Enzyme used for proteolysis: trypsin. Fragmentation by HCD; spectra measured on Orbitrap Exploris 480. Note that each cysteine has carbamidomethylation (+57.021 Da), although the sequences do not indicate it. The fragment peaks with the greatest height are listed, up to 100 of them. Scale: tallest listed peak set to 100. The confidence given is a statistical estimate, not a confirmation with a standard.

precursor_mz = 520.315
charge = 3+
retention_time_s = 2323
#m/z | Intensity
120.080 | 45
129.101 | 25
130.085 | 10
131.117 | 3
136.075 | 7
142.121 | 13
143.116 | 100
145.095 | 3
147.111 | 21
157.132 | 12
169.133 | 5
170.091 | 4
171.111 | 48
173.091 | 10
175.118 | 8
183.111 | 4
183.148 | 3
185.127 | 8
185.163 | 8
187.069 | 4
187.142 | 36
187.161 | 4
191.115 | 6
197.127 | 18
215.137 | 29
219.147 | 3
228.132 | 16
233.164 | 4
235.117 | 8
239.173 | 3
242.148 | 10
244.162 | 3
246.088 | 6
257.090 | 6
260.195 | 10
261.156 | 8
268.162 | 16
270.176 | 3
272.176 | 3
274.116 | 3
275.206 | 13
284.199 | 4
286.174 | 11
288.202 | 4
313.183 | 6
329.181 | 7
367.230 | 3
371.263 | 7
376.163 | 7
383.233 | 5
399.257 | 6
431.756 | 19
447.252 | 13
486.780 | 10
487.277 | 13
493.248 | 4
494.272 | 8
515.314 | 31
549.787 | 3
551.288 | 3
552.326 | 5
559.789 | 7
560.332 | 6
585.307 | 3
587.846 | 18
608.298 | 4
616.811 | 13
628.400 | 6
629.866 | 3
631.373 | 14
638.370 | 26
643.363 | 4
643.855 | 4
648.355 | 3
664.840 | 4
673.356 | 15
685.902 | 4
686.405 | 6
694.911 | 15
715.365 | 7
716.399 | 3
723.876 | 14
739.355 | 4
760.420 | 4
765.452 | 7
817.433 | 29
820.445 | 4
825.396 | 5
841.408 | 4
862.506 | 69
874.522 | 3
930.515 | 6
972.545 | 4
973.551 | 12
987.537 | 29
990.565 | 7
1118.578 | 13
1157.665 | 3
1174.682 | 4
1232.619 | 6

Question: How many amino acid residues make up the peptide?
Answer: 15 residues long.

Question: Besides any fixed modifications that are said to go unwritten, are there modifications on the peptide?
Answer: No modification to report.

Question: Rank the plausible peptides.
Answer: AVLTAIQPHLPASLK, probability 99%

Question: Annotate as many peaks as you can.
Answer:
* 143.116 = a2
* 862.506 = y8
* 171.111 = b2
* 187.142 = internal LT-28
* 515.314 = y5
* 215.137 = internal LT
* 638.370 = y12^2
* 129.101 = y1-18
* 147.111 = y1
* 431.756 = y8^2
* 197.127 = internal LT-18
* 587.846 = y11^2
* 268.162 = internal LTA-18
* 694.911 = y13^2
* 487.277 = y9-17^2
* 157.132 = internal AI-28
* 286.174 = internal LTA
* 260.195 = y2
* 130.085 = y1-17
* 486.780 = y9-18^2
* 173.091 = internal TA
* 242.148 = internal IQ
* 185.127 = internal AI
* 235.117 = internal PH
* 990.565 = y9
* 765.452 = y7
* 686.405 = y13-17^2
* 313.183 = internal AIQ
* 628.400 = y6
* 399.257 = internal LTAI
* 383.233 = y7^2
* 552.326 = y10^2
* 685.902 = y13-18^2
* 1174.682 = y11
* 972.545 = y9-18
* 284.199 = b3
* 145.095 = internal TA-28
* 367.230 = b4-18
* 1157.665 = y11-17

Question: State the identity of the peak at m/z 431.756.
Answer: mz=431.756; ion=y8^2; description=the last 8 residues (PHLPASLK), charge 2+

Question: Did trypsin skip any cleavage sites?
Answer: There are none.

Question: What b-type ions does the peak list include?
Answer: b2 and b3.

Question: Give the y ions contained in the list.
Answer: y1, y2, y5, y6, y7, y8, y9, y10, y11, y12 and y13.